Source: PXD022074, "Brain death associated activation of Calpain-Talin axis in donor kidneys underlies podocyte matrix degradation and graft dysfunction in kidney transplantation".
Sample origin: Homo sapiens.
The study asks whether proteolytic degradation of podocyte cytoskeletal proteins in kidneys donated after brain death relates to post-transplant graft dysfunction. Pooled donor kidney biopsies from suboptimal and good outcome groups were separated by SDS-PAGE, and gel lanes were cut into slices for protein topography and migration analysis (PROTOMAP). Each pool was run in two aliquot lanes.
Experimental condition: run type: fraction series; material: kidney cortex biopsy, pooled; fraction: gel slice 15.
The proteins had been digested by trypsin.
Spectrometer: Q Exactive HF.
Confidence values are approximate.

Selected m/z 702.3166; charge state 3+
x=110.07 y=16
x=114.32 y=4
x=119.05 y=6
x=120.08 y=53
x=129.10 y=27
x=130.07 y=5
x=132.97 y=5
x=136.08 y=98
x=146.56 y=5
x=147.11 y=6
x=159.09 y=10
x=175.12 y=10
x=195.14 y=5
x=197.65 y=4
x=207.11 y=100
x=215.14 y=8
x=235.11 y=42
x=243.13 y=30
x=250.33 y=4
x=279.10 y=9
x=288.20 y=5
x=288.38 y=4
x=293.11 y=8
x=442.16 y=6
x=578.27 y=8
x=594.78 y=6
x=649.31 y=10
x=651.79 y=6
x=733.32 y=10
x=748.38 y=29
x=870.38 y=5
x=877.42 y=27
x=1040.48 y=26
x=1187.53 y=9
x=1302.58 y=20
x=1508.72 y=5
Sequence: SFLEYYDFYEVAC[Carbamidomethyl]KDR
Confidence: 99%
Calculated mass: 2103.9248 Da
Error: +1.5 ppm
Source protein: Ubiquitin-conjugating enzyme E2 Z (UBE2Z, Q9H832)
Position in protein: 274-289
Protein's organism: Homo sapiens
Neutral mass: 2103.928 Da
Order not fixed by the main ion series: S1-F2, L3-Y5, D7-F8, C13-D15
Interpreted peaks:
120.08: immonium F
136.08: immonium Y
175.12: y1
207.11: a2
215.14: int. LE-28
235.11: b2
243.13: int. LE
279.10: int. YD
293.11: int. EY
442.16: int. YYD
578.27: y4
649.31: y5
651.79: y10^2
733.32: y11^2
748.38: y6
877.42: y7
1040.48: y8
1302.58: y10